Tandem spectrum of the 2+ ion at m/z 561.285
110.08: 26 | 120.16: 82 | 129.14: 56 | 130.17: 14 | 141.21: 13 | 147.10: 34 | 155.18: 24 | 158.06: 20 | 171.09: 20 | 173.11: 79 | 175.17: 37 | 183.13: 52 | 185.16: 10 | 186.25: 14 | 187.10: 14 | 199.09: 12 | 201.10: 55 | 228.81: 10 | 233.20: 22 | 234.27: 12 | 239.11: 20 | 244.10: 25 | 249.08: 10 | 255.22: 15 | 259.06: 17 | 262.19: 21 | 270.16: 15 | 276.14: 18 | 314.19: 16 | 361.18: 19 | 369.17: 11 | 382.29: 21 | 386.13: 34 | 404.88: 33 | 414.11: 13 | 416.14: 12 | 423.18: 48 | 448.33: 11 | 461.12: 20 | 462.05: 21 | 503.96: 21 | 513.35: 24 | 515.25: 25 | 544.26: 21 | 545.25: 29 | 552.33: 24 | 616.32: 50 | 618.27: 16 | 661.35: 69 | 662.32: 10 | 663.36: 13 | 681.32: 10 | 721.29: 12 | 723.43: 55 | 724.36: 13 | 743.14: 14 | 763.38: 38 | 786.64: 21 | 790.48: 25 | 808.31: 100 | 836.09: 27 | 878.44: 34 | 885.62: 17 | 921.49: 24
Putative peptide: EALFTHFEK (confidence 99%)
Modifications: none
Bond coverage: 6 of 8
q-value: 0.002
Observed mass: 1120.555 Da
What each peak is: 147.10 (y1), 276.14 (y2), 423.18 (y3), 661.35 (y5), 808.31 (y6), 404.88 (y6²⁺), 921.49 (y7), 201.10 (b2), 314.19 (b3), 129.14 (y1-H2O), 183.13 (b2-H2O), 544.26 (b5-H2O), 681.32 (b6-H2O), 173.11 (a2), 552.33 (precursor-H2O²⁺), 110.08 (immonium H), 120.16 (immonium F), 662.32 (y5 isotope)

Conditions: The proteins were cleaved with trypsin. Data acquired on Orbitrap Fusion Lumos. MS2 resolution: low (0.5 m/z tolerance).